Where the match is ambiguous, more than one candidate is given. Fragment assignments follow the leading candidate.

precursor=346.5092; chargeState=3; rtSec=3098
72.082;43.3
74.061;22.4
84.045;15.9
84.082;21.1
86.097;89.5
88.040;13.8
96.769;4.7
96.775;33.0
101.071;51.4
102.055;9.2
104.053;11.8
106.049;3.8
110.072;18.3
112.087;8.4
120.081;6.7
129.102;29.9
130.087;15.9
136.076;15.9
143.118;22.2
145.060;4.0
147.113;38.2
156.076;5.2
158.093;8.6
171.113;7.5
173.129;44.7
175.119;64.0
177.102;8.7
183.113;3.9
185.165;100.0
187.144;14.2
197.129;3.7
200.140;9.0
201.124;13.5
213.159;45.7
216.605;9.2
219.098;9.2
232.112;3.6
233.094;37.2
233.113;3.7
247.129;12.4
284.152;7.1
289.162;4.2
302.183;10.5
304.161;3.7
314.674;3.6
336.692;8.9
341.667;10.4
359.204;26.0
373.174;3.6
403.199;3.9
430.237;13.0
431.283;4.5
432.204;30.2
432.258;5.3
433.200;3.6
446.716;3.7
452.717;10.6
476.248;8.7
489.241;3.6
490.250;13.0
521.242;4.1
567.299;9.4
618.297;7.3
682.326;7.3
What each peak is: y1 175.12, y3 359.20, y4 430.24, y5 567.30, y5^2 284.15, y6 682.33, y6^2 341.67, b8^2 432.20, y1-17 158.09, y8-17^2 446.72, a1 101.07, imm(L/I) 86.10, imm(D) 88.04, imm(H) 110.07, imm(R-17) 112.09
Proposed peptides: {"[Carbamidomethyl]-ANIDHAPSR": 0.70}
Observed mass: 1036.506 Da

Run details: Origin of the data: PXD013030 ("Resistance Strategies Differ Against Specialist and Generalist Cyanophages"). Sample details: organism: Synechococcus; treatment: cyanophage infection. Protein digestion was performed with trypsin. Acquisition details: instrument Q Exactive, fragmentation HCD.